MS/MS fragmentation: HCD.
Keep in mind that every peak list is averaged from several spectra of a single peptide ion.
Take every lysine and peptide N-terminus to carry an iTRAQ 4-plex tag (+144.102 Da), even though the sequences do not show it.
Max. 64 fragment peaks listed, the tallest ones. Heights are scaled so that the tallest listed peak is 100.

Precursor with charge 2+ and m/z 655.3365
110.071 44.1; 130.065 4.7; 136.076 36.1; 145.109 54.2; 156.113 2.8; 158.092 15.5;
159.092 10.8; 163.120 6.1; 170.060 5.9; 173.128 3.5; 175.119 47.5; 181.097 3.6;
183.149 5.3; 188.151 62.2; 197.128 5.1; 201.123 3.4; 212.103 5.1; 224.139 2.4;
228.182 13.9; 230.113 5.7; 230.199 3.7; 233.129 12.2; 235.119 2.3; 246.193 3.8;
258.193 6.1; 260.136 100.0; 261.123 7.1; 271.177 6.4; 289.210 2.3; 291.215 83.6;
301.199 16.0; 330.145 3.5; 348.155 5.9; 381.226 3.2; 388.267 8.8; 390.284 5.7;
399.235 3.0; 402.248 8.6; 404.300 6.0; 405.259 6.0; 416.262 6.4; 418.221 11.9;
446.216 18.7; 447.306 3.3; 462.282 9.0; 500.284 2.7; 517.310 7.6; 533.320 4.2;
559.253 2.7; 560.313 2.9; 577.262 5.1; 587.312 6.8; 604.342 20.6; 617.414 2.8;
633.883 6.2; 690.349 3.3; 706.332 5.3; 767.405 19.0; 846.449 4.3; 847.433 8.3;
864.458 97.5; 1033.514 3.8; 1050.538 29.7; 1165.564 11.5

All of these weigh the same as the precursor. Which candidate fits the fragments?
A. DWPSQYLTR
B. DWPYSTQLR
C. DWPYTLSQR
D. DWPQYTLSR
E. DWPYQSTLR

Answer: B, DWPYSTQLR.

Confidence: very strong
Assignments: Imm-Y at 136.076; whole tag at 145.109; y(1)-NH3 at 158.092; Imm-W at 159.092; y(1) at 175.119; int TQ-H2O at 212.103; int TQ at 230.113; int PY-CO at 233.129; b(1) at 260.136; int PY at 261.123; y(2)-NH3 at 271.177; int PYS-H2O at 330.145; int PYS at 348.155; y(3)-NH3 at 399.235; y(3) at 416.262; a(2) at 418.221; b(2) at 446.216; y(4)-NH3 at 500.284; y(4) at 517.310; int PYSTQ at 577.262; y(5)-NH3 at 587.312; y(5) at 604.342; int PYSTQL at 690.349; b(4) at 706.332; y(6) at 767.405; y(7)-H2O at 846.449; y(7)-NH3 at 847.433; y(7) at 864.458; y(8)-NH3 at 1033.514; y(8) at 1050.538